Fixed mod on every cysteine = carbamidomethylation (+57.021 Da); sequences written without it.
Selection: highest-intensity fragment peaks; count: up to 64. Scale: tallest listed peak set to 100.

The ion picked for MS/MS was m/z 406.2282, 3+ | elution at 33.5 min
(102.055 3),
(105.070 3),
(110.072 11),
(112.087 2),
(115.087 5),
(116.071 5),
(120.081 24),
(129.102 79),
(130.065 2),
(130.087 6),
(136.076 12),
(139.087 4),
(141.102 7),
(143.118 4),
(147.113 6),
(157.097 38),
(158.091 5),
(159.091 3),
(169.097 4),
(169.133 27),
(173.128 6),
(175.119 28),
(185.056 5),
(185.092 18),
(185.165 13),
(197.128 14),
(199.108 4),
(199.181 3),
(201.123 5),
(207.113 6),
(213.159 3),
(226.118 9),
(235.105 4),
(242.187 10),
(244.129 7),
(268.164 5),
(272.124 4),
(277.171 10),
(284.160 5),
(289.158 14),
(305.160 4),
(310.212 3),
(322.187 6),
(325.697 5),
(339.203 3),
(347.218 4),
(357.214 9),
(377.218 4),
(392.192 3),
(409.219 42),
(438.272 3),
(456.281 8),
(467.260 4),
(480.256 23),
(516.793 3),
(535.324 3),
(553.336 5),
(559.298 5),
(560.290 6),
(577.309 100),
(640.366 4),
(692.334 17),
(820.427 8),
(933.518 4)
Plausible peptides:
* SPVLKDPASFR [very strong, 99%]
Mods: none | Formula: C55H89N15O16 | Share of listed intensity explained: 68% | Bond coverage: 10 of 10 | Source protein: Adenine phosphoribosyltransferase (APRT, P07741) | Measured neutral mass: 1215.663 Da | Stretches of unproven order: none
Peak assignments:
112.087  imm. R-17
120.081  imm. F
141.102  internal PA-28
157.097  a2
158.091  y1-17
169.097  internal PA
169.133  internal PV-28
175.119  y1
185.092  b2
185.165  internal VL-28
197.128  internal PV
213.159  internal VL
242.187  internal LK
244.129  internal KD
284.160  b3
289.158  y5^2
305.160  y2-17
310.212  internal PVL
322.187  y2
357.214  internal LKD
377.218  y10^3
392.192  y3-17
409.219  y3
456.281  internal VLKD
467.260  y8^2
480.256  y4
516.793  y9^2
553.336  internal PVLKD
559.298  y5-18
577.309  y5
640.366  b6
692.334  y6
820.427  y7
933.518  y8

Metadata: Organism of origin: Homo sapiens. Recorded for this sample: material: peripheral blood mononuclear cells; treatment: inflammatory stimulation plus dexamethasone; extract: cytoplasmic proteins. Method used for fragmentation: HCD.